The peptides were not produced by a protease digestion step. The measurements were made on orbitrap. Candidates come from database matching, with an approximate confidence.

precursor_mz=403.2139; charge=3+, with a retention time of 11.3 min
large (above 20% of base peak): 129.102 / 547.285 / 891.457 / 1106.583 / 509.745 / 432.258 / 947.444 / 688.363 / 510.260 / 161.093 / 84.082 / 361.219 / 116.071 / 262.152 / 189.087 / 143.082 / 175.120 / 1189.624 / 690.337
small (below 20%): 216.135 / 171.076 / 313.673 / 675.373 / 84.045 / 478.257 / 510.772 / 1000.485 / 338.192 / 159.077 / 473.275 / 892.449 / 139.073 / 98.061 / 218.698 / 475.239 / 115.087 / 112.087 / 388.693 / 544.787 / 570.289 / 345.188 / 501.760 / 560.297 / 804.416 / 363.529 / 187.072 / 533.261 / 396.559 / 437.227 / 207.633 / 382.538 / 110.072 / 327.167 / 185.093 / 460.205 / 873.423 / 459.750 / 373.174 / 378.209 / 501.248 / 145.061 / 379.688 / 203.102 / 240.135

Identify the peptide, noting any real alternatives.
TSKSEKDAVSR, probability 0.99

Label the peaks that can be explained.
y1 175.120, y2 262.152, y3 361.219, y4 432.258, y5 547.285, y6 675.373, y6++ 338.192, y7 804.416, y8 891.457, y10 1106.583, b2 189.087, b5 533.261, b7++ 388.693, y8-H2O++ 437.227, y9-NH3++ 501.760, y10-H2O++ 544.787, b2-H2O 171.076, b7-H2O++ 379.688, a2 161.093, int. DA-CO 159.077, int. DA 187.072, int. SK 216.135, int. EKD 373.174, int. SEKD 460.205, int. KSEK 473.275, imm E-H2O 84.045, imm K-NH3 84.082, imm R-NH3 112.087